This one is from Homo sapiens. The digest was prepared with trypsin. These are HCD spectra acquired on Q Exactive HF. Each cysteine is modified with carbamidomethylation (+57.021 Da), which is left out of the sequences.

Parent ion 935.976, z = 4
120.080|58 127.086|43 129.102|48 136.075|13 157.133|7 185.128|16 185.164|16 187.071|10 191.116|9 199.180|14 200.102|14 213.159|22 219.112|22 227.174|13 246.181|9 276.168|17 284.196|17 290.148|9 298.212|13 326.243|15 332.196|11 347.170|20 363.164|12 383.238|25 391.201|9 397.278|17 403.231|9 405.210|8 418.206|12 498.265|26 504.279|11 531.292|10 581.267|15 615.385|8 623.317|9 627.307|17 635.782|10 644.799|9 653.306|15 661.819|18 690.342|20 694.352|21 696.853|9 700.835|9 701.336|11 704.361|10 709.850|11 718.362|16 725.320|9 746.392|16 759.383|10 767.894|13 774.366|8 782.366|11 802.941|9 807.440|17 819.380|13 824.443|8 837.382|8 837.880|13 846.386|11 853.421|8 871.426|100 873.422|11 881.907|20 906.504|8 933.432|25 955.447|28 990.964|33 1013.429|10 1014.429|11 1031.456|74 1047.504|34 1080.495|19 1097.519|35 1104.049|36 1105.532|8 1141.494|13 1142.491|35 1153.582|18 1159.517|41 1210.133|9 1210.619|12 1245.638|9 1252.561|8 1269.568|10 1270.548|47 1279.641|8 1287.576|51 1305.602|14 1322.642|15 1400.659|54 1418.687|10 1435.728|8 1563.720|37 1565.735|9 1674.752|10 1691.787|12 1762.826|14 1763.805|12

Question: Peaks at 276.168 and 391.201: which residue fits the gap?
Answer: The spacing comes out at 115.033. That corresponds to aspartate (D), residue mass 115.027.

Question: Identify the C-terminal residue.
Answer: K, that is, lysine.

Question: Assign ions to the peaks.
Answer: 246.18 -> y2 +VK; 383.24 -> y3 +H; 498.27 -> y4 +D; 627.31 -> y5 +E; 774.37 -> y6 +F; 871.43 -> y7 +P; 1031.46 -> y8 +C; 1159.52 -> y9 +Q; 1287.58 -> y10 +Q; 1400.66 -> y11 +L; 700.84 -> y11^2; 1563.72 -> y12 +Y; 782.37 -> y12^2; 1691.79 -> y13 +Q; 846.39 -> y13^2; 1762.83 -> y14 +A; 881.91 -> y14^2; 955.45 -> y15^2 +F; 990.96 -> y16^2 +A; 1047.50 -> y17^2 +I; 1104.05 -> y18^2 +L; 1153.58 -> y19^2 +V; 1210.13 -> y20^2 +L; 1245.64 -> y21^2 +A; 276.17 -> b2 +FK; 391.20 -> b3 +D; 504.28 -> b4 +L; 690.34 -> b6 +GE; 819.38 -> b7 +E; 933.43 -> b8 +N; 1080.50 -> b9 +F; 1322.64 -> b11 +K[Carbamyl]A; 661.82 -> b11^2; 1435.73 -> b12 +L; 718.36 -> b12^2; 767.89 -> b13^2 +V; 824.44 -> b14^2 +L; 129.10 -> y1-H2O; 853.42 -> y7-H2O; 1014.43 -> y8-NH3; 1141.49 -> y9-H2O; 1142.49 -> y9-NH3; 1269.57 -> y10-H2O; 1270.55 -> y10-NH3; 635.78 -> y10-NH3^2; 1674.75 -> y13-NH3; 837.38 -> y13-H2O^2; 837.88 -> y13-NH3^2; 1305.60 -> b11-NH3; 653.31 -> b11-NH3^2; 1418.69 -> b12-NH3; 709.85 -> b12-NH3^2; 759.38 -> b13-NH3^2; 157.13 -> int AL-CO; 185.13 -> int AL; 185.16 -> int LV-CO; 187.07 -> int GE; 191.12 -> int AF-CO; 199.18 -> int LI-CO; 200.10 -> int AQ; 213.16 -> int LV; 219.11 -> int AF; 227.17 -> int LI; 284.20 -> int ALV; 290.15 -> int AFA; 298.21 -> int LIA; 326.24 -> int LVL; 332.20 -> int IAF; 347.17 -> int FAQ; 363.16 -> int AQY; 397.28 -> int ALVL; 403.23 -> int IAFA; 405.21 -> int QYL; 418.21 -> int AFAQ; 725.32 -> int PFEDHV; 120.08 -> immonium F; 136.08 -> immonium Y; 701.34 -> y11^2 M+1

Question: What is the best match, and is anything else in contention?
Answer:
#1 FKDLGEENFK[Carbamyl]ALVLIAFAQYLQQCPFEDHVK	90%

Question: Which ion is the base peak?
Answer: The ion observed at m/z 871.426 is y7. It represents the last 7 residues (PFEDHVK), charge 1+.

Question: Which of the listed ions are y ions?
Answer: y2, y3, y4, y5, y6, y7, y8, y9, y10, y11, y12, y13, y14, y15, y16, y17, y18, y19, y20 and y21.

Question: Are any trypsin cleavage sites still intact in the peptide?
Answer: Uncut after K2; total 1.

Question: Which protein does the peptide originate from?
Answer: Albumin (ALB, P02768), residues 35 to 65.